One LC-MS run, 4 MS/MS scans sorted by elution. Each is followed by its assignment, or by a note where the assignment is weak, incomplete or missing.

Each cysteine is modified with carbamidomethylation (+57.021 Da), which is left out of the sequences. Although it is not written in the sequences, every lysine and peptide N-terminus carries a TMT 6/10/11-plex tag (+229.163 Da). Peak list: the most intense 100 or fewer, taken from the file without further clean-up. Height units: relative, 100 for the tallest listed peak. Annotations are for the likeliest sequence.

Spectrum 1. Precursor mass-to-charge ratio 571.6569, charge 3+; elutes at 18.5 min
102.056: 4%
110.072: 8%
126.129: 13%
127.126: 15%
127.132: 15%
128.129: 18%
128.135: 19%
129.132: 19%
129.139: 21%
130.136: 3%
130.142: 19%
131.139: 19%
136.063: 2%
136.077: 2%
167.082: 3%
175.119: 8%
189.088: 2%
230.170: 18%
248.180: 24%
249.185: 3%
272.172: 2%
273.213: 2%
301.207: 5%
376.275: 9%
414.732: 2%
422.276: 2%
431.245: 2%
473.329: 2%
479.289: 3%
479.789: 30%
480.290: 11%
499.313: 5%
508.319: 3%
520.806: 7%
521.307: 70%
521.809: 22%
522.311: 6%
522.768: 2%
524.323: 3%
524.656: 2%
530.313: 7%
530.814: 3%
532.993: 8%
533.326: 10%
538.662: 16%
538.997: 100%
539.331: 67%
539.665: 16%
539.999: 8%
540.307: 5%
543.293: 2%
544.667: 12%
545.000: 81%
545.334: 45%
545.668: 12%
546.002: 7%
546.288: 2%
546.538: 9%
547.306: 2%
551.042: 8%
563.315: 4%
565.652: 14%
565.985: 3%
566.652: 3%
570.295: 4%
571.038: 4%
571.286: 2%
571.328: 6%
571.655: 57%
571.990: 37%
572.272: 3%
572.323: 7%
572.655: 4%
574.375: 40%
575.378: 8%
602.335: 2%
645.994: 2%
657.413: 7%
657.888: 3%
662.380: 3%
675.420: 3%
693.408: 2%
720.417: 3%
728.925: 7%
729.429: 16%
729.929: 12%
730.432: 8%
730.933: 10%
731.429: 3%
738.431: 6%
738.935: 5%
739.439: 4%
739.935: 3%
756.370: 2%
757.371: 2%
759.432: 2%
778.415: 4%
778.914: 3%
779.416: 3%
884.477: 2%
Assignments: {"126.129": "reporter ion", "127.126": "reporter ion", "127.132": "reporter ion", "128.129": "reporter ion", "128.135": "reporter ion", "129.132": "reporter ion", "129.139": "reporter ion", "130.136": "reporter ion", "130.142": "reporter ion", "131.139": "reporter ion", "230.170": "intact tag", "273.213": "a1", "301.207": "b1", "376.275": "y1", "422.276": "b5 2+", "479.789": "b6 2+", "480.290": "b6 2+ isotope", "521.307": "b7-H3PO4 2+", "521.809": "b7-H3PO4 2+ isotope", "522.311": "b7-H3PO4 2+ 2nd isotope", "530.313": "int. KGD", "538.997": "parent-H3PO4 3+", "539.331": "parent-H3PO4 3+ isotope", "539.665": "parent-H3PO4 3+ 2nd isotope", "539.999": "parent-H3PO4 3+ 3rd isotope", "565.652": "parent-H2O 3+", "565.985": "parent-H2O 3+ isotope", "571.655": "parent 3+", "571.990": "parent 3+ isotope", "572.323": "parent 3+ 2nd isotope", "572.655": "parent 3+ 3rd isotope", "574.375": "y3", "575.378": "y3 isotope", "657.413": "y4-H3PO4", "657.888": "y9-H3PO4 2+"}
Peptide call: AAGKGDT[Phospho]PTK (confidence 0.99)
Molecular formula: C63[13C]12H129N15[15N]3O24P | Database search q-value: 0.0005 | Protein's organism: Danio rerio | Residues the ladder does not order: A2-G5, P8-T9

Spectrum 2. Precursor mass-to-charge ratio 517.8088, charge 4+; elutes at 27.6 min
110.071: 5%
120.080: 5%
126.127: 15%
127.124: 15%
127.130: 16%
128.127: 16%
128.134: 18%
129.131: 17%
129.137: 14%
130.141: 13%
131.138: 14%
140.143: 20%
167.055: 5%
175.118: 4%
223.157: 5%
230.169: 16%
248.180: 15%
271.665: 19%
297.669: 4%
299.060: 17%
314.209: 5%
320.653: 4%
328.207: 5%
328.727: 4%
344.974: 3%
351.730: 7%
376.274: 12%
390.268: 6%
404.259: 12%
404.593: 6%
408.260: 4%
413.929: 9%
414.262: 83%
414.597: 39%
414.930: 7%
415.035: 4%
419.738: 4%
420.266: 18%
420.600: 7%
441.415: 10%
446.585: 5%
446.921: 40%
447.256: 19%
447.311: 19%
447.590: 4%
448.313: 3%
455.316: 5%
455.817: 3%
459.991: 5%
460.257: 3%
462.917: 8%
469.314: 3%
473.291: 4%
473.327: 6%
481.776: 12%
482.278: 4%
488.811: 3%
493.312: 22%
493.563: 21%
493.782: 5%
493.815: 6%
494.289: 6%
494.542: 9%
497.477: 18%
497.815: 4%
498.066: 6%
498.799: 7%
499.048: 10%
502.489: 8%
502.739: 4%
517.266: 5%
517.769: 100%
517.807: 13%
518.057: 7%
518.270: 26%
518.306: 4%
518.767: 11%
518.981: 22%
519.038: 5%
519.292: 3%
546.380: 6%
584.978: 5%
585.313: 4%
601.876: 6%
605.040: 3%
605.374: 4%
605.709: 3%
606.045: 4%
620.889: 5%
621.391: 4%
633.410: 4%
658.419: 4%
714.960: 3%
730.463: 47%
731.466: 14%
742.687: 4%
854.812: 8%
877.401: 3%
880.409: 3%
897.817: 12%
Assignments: {"126.127": "reporter ion", "127.124": "reporter ion", "127.130": "reporter ion", "128.127": "reporter ion", "128.134": "reporter ion", "129.131": "reporter ion", "129.137": "reporter ion", "130.141": "reporter ion", "131.138": "reporter ion", "230.169": "intact tag", "271.665": "b3-H3PO4 2+", "320.653": "b3 2+", "328.207": "b4-H3PO4 2+", "376.274": "y1", "446.921": "b7 3+", "447.256": "b7 3+ isotope", "447.311": "y2", "447.590": "b7 3+ 2nd isotope", "448.313": "y2 isotope", "493.312": "parent-H3PO4 4+", "493.563": "parent-H3PO4 4+ isotope", "493.815": "parent-H3PO4 4+ 2nd isotope", "517.807": "parent 4+", "518.057": "parent 4+ isotope", "518.306": "parent 4+ 2nd isotope", "546.380": "y3", "601.876": "y7 2+", "620.889": "b7-H3PO4 2+", "621.391": "b7-H3PO4 2+ isotope", "633.410": "y4", "658.419": "y8 2+", "714.960": "y9 2+", "730.463": "y5", "731.466": "y5 isotope"}
Peptide call: RSS[Phospho]IIKDPSVAK (confidence 0.65); or RS[Phospho]SIIKDPSVAK (confidence 0.30)
The doubt is over which residue is modified.
Protein's organism: Danio rerio

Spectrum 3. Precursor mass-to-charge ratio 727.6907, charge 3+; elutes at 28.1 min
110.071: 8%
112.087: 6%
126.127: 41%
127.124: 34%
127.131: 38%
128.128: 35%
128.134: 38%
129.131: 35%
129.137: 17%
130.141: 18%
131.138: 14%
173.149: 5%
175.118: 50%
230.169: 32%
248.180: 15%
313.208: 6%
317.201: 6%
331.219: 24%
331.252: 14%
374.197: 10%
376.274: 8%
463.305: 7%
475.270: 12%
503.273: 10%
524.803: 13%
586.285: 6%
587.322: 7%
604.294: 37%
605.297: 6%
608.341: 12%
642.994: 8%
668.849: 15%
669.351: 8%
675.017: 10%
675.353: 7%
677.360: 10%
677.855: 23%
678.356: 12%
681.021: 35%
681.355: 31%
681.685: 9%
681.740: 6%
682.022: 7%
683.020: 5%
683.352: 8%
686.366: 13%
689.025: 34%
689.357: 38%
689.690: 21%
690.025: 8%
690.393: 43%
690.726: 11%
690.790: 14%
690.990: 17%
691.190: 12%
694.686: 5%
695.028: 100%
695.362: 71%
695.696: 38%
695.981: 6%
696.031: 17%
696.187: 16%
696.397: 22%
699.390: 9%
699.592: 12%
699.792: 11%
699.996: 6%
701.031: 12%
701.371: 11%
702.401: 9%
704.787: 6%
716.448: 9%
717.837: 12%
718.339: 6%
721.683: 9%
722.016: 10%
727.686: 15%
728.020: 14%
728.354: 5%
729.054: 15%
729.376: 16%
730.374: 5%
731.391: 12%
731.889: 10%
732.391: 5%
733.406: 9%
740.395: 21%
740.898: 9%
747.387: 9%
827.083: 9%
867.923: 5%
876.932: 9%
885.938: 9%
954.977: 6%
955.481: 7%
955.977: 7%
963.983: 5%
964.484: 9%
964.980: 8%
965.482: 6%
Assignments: {"112.087": "imm(R-NH3)", "126.127": "reporter ion", "127.124": "reporter ion", "127.131": "reporter ion", "128.128": "reporter ion", "128.134": "reporter ion", "129.131": "reporter ion", "129.137": "reporter ion", "130.141": "reporter ion", "131.138": "reporter ion", "175.118": "y1", "230.169": "intact tag", "313.208": "y2-H2O", "317.201": "b1", "331.219": "y2", "374.197": "y6 2+", "604.294": "b4-H3PO4", "605.297": "b4-H3PO4 isotope", "668.849": "b8-H3PO4 2+", "669.351": "b8-H3PO4 2+ isotope", "683.352": "y9-NH3 2+", "695.028": "parent-H3PO4 3+", "695.362": "parent-H3PO4 3+ isotope", "695.696": "parent-H3PO4 3+ 2nd isotope", "696.031": "parent-H3PO4 3+ 3rd isotope", "717.837": "b8 2+", "718.339": "b8 2+ isotope", "721.683": "parent-H2O 3+", "722.016": "parent-H2O 3+ isotope", "727.686": "parent 3+", "728.020": "parent 3+ isotope", "728.354": "parent 3+ 2nd isotope", "729.376": "y6-H2O", "730.374": "y6-H2O isotope", "731.391": "y10-H2O 2+", "731.889": "y10-H2O 2+ isotope", "732.391": "y10-H2O 2+ 2nd isotope", "733.406": "int. PKYD", "740.395": "y10 2+", "740.898": "y10 2+ isotope", "747.387": "y6", "876.932": "b12-H3PO4 2+", "954.977": "b13-H3PO4 2+", "955.481": "b13-H3PO4 2+ isotope", "955.977": "b13-H3PO4 2+ 2nd isotope"}
Peptide call: SMSS[Phospho]PKYDFPGDRR (confidence 0.85); or SMS[Phospho]SPKYDFPGDRR (confidence 0.10)
The doubt is over which residue is modified.
Molecular formula: C86[13C]8H148N23[15N]2O30PS | Protein's organism: Danio rerio | Residues the ladder does not order: M2-S4, P5-D8, F9-D12

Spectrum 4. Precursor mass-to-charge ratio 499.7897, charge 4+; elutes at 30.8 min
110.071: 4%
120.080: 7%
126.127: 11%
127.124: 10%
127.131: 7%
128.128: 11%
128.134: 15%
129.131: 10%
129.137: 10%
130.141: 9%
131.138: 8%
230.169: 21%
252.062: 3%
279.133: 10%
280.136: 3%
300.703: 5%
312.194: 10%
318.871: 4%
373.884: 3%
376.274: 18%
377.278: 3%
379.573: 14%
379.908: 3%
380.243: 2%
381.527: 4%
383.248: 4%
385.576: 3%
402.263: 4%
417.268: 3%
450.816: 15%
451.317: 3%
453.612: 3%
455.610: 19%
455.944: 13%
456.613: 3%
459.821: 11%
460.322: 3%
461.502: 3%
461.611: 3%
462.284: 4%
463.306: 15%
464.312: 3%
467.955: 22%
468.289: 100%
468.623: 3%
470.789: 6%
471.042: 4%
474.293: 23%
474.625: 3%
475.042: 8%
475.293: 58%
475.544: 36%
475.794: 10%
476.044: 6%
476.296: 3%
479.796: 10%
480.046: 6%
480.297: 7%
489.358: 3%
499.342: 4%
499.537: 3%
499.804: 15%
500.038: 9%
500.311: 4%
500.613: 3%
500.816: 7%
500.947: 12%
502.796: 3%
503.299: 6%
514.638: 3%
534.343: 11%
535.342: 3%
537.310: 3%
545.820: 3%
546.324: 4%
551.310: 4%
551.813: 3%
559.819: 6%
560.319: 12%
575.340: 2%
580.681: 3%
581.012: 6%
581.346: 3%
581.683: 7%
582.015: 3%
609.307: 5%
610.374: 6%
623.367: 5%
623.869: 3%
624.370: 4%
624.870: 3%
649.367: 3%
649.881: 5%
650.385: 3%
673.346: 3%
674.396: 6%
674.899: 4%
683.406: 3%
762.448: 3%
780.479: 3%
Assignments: {"126.127": "reporter ion", "127.124": "reporter ion", "127.131": "reporter ion", "128.128": "reporter ion", "128.134": "reporter ion", "129.131": "reporter ion", "129.137": "reporter ion", "130.141": "reporter ion", "131.138": "reporter ion", "230.169": "intact tag", "300.703": "b3 2+", "318.871": "b6 3+", "376.274": "y1", "377.278": "y1 isotope", "463.306": "y2", "464.312": "y2 isotope", "468.289": "int. PTRL", "475.293": "parent-H3PO4 4+", "475.544": "parent-H3PO4 4+ isotope", "475.794": "parent-H3PO4 4+ 2nd isotope", "476.044": "parent-H3PO4 4+ 3rd isotope", "534.343": "y3", "535.342": "y3 isotope", "649.367": "y4", "649.881": "y10-H3PO4 2+", "650.385": "y10-H3PO4 2+ isotope", "762.448": "y5", "780.479": "b5-H2O"}
Peptide call: LTRPTRLS[Phospho]LDASK (confidence 0.60); or LTRPT[Phospho]RLSLDASK (confidence 0.35)
The doubt is over which residue is modified.
Protein's organism: Danio rerio

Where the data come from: The sample was prepared from Danio rerio. Experimental condition: material: liver; extract: IMAC phosphopeptide enrichment; tmt mix: wild type and elovl6 knockout livers. Protein digestion was performed with trypsin. MS/MS on Q Exactive Plus, fragmentation by HCD.